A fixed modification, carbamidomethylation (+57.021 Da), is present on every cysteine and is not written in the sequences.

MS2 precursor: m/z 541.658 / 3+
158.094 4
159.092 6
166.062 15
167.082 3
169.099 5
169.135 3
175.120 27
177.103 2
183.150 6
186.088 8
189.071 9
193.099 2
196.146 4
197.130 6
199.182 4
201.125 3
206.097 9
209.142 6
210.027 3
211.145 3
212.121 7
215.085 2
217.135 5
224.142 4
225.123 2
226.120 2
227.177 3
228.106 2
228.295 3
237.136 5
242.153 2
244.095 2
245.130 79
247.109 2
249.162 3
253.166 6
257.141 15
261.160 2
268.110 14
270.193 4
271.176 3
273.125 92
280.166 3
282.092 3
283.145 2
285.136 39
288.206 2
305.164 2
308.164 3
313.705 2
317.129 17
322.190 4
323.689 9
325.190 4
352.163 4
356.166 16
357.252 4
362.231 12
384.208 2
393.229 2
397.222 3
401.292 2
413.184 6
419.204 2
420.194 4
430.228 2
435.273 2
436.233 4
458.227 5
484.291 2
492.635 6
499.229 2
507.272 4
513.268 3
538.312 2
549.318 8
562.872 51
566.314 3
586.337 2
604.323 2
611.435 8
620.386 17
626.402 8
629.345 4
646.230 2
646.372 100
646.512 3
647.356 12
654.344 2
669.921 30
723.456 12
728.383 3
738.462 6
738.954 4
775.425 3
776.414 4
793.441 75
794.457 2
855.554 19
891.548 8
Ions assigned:
* 175.12 = y1 +R
* 288.21 = y2 +L
* 401.29 = y3 +I
* 611.44 = y5 +PI
* 855.55 = y7 +PF
* 562.87 = y9 2+ +LR
* 620.39 = y10 2+ +D
* 669.92 = y11 2+ +V
* 738.46 = y12 2+ +H
* 492.64 = y12 3+
* 285.14 = b2 +FH
* 384.21 = b3 +V
* 499.23 = b4 +D
* 158.09 = y1-NH3
* 270.19 = y2-H2O
* 271.18 = y2-NH3
* 257.14 = a2
* 352.16 = internal HVD
* 484.29 = internal VDLR
Shortlist: {"FHVDLRPFPIILR": "secure"}
Modifications: none; Cleavages seen: 9 of 12; From protein: Glutathione S-transferase 4 (692997, Q2I0J4); Location: 175-187; Measured neutral mass: 1621.952 Da; Residues whose order the peaks leave open: L5-R6, P7-F8, P9-I10

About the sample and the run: The sample under study is from Bombyx mori. Experimental condition: material: whole animal; time: egg, freshly laid (white); stage: egg. Peptides were generated by digestion with trypsin. Precursors were fragmented using HCD; instrument: Orbitrap Exploris 480.